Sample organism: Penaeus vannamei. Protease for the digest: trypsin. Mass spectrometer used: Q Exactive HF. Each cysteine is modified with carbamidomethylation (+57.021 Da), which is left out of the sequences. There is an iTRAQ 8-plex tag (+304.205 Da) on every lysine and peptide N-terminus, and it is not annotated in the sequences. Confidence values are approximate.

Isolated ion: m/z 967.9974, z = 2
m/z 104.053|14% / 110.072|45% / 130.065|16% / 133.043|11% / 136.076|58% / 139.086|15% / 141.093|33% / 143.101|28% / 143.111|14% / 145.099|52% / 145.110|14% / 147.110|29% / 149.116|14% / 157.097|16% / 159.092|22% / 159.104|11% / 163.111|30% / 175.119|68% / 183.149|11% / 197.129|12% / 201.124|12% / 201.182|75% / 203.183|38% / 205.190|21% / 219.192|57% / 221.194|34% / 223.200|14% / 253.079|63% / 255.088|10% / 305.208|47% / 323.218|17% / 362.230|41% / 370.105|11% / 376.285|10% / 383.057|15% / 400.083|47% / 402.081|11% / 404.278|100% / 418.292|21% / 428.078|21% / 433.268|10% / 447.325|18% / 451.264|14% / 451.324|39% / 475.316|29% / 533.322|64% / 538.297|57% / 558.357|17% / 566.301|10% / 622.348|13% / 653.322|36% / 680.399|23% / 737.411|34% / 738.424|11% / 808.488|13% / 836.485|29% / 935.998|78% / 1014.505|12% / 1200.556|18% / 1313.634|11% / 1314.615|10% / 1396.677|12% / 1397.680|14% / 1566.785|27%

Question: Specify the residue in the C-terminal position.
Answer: R, that is, arginine.

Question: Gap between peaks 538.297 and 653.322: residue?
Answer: The separation is 115.025, consistent with aspartate (D) at residue mass 115.027.

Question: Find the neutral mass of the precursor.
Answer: With 1.00728 as the proton mass, (m/z − 1.00728) × 2 = 1933.980 Da.

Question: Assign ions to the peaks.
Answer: 104.053 -> imm M; 136.076 -> imm Y; 175.119 -> y1; 362.230 -> b1; 447.325 -> a2; 475.316 -> b2; 538.297 -> y4; 558.357 -> b3-CH4SO; 622.348 -> b3; 653.322 -> y5; 935.998 -> prec-CH4SO++; 1014.505 -> y8; 1200.556 -> y10; 1313.634 -> y11; 1396.677 -> y12-CH4SO; 1397.680 -> b10

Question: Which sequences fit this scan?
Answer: GLM[Oxidation]LGEFVDDYTVR
Confidence in the match: high, 99%

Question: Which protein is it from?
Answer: 26S proteasome non-ATPase regulatory subunit 14 (C7M84_023808, A0A3R7NBY5), residues 56 to 69.